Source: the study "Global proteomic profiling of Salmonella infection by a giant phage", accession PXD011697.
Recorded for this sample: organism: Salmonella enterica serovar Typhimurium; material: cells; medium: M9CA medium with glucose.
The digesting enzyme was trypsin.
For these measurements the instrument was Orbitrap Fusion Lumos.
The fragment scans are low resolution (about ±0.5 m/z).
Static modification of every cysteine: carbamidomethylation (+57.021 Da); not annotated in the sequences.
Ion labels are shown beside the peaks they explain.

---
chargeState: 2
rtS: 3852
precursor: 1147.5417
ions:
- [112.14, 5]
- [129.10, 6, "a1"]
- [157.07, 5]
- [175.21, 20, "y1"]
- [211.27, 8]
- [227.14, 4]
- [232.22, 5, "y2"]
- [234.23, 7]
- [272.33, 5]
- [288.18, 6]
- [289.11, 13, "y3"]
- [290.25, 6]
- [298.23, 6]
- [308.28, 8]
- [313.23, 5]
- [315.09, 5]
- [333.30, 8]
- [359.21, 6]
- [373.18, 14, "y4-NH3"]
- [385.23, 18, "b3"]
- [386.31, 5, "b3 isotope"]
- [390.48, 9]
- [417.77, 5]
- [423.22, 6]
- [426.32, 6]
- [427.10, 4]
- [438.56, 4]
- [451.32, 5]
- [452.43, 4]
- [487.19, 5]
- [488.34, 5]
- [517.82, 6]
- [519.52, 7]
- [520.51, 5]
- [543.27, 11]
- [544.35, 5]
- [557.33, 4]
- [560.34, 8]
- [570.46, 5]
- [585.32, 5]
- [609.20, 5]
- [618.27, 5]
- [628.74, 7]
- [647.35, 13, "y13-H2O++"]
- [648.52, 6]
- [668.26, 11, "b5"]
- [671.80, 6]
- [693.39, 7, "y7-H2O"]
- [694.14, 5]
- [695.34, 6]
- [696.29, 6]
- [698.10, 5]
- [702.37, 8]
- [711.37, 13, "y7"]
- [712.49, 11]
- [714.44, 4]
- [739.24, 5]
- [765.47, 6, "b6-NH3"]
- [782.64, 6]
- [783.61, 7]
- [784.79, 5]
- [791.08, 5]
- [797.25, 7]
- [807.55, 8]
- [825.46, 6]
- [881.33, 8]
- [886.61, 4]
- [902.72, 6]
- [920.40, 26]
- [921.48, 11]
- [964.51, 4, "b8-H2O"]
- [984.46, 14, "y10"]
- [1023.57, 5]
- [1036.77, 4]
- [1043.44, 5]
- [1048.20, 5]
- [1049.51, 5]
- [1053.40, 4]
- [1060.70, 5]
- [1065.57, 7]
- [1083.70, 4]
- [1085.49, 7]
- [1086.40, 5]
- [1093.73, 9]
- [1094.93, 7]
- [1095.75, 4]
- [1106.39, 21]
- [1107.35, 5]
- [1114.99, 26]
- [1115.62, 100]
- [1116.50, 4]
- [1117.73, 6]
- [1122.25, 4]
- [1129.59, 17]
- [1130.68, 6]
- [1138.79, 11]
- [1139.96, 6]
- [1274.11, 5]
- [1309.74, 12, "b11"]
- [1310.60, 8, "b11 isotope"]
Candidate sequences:
1. RVEPWNVTLVDTGDSSM(ox)TGGR isolated at M+1, probability 80%
Neutral mass: 2293.069 Da (M+1 peak)